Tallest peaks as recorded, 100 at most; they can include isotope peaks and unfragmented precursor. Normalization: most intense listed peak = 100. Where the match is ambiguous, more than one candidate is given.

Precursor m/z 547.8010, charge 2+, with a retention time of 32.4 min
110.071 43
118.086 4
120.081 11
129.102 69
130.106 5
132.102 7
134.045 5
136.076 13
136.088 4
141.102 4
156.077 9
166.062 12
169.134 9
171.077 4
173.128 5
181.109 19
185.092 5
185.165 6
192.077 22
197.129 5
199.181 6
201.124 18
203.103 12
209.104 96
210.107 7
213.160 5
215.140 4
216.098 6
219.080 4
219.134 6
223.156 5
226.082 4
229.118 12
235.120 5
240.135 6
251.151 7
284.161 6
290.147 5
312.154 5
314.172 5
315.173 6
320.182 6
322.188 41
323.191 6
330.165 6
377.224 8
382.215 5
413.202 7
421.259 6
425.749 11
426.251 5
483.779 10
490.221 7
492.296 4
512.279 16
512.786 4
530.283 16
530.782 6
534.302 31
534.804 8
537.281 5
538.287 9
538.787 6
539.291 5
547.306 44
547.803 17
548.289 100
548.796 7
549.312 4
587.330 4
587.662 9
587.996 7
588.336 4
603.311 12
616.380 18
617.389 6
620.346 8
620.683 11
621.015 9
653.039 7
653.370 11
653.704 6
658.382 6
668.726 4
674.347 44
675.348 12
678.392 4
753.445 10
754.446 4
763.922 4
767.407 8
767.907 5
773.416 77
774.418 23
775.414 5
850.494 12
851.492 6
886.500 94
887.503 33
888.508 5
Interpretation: AHLVALAERD
Confidence in the match: 99%
Mods: none; Theoretical neutral mass: 1093.5880 Da; Mass error: -0.5 ppm; Matched intensity: 44%; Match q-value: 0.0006; Order taken from the database: A7-E8
Fragment ions:
  110.071 immonium H
  134.045 y(1)
  181.109 a(2)
  185.165 internal-LV-CO
  209.104 b(2)
  210.107 b(2) isotope
  213.160 internal-LV
  223.156 internal-HL-CO
  251.151 internal-HL
  290.147 y(2)
  314.172 internal-LAE
  322.188 b(3)
  323.191 b(3) isotope
  421.259 b(4)
  490.221 y(4)
  492.296 b(5)
  512.279 y(9)++
  512.786 y(9)++ isotope
  547.803 p++
  603.311 y(5)
  674.347 y(6)
  675.348 y(6) isotope
  773.416 y(7)
  774.418 y(7) isotope
  886.500 y(8)
  887.503 y(8) isotope
  888.508 y(8) 2nd isotope

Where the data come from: Species listed for the study: Escherichia coli and Homo sapiens. The sample: strain: A549; material: cells. Keep in mind that nobody digested this sample with a protease before measuring it. Instrument = Orbitrap Exploris 480; fragmentation = HCD.